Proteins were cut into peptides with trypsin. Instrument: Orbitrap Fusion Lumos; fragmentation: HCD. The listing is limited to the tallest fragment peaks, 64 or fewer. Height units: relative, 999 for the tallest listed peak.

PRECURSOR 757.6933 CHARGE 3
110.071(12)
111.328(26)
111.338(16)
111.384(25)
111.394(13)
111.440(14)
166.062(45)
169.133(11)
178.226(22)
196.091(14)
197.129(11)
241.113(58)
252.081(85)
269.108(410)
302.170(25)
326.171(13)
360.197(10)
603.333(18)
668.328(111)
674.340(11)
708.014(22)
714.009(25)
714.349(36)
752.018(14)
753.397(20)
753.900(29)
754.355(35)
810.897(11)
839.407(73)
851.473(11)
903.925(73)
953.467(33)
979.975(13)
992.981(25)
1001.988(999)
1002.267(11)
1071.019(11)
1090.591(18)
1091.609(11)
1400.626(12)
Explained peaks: 110.071 -> immonium H, 169.133 -> internal PV-CO, 197.129 -> internal PV, 241.113 -> a2, 269.108 -> b2, 302.170 -> y5++, 326.171 -> internal PVE, 603.333 -> y5, 668.328 -> y19+++, 674.340 -> y13++, 752.018 -> precursor-NH3+++, 754.355 -> y14++, 810.897 -> y15++, 839.407 -> y16++, 903.925 -> y17++, 953.467 -> y18++, 992.981 -> y19-H2O++, 1001.988 -> y19++
Top candidate: MHPVEGIC[Carbamidomethyl]SSGTPVTDSQGRR
Match confidence: fairly high
Other contenders: none in contention
Share of listed intensity explained: 80%; Bond coverage: 8 of 20; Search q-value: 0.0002; Precursor neutral mass: 2270.058 Da; Order taken from the database: M1-H2, S9-D16, S17-R21